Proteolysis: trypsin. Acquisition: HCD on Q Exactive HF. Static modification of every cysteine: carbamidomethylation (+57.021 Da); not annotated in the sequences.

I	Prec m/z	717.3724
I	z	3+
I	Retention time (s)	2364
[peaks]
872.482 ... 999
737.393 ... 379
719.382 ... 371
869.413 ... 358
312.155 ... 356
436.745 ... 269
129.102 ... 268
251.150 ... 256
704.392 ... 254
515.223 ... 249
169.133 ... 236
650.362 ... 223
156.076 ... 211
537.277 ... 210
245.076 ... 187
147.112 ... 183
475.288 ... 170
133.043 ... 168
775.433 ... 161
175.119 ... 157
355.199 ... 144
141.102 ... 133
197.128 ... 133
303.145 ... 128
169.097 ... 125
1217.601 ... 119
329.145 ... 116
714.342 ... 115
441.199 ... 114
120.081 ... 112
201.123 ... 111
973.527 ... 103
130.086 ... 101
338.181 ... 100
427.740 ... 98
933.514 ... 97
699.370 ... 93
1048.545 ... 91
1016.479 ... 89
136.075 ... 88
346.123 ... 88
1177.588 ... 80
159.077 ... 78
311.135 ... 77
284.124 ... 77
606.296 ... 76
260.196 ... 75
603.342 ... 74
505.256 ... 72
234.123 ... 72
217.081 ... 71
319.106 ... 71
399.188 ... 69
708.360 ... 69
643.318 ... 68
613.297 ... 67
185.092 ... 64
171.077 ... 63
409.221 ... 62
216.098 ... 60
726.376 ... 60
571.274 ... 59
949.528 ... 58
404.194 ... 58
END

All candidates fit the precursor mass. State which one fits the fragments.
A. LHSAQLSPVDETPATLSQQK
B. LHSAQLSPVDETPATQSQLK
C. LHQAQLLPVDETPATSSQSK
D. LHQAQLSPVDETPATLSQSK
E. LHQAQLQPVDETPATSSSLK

Pick B, LHSAQLSPVDETPATQSQLK.

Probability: 0.99
Assigned peaks:
- y8, 872.482
- b7, 737.393
- b7-18, 719.382
- PVD internal, 312.155
- y8(2+), 436.745
- y1-18, 129.102
- b2, 251.150
- y6, 704.392
- PV-28 internal, 169.133
- b6, 650.362
- b5, 537.277
- DE internal, 245.076
- y1, 147.112
- y4, 475.288
- y7, 775.433
- PA-28 internal, 141.102
- PV internal, 197.128
- PA internal, 169.097
- y11, 1217.601
- PVDE internal, 441.199
- LS internal, 201.123
- y9, 973.527
- y1-17, 130.086
- b3, 338.181
- y8-18(2+), 427.740
- b9, 933.514
- b10, 1048.545
- DET internal, 346.123
- b11, 1177.588
- y2, 260.196
- y5, 603.342
- DE-28 internal, 217.081
- SPVD internal, 399.188
- PATQSQ internal, 613.297
- SP internal, 185.092
- b4, 409.221
- QS internal, 216.098
Probably mixed in: TGCTFPEKPDFH, 2+, precursor 718.32. Ions: y1 156.076, b2 159.077, y2 303.145, b3 319.106, y4 515.223, y5 643.318, y7 869.413, y8 1016.479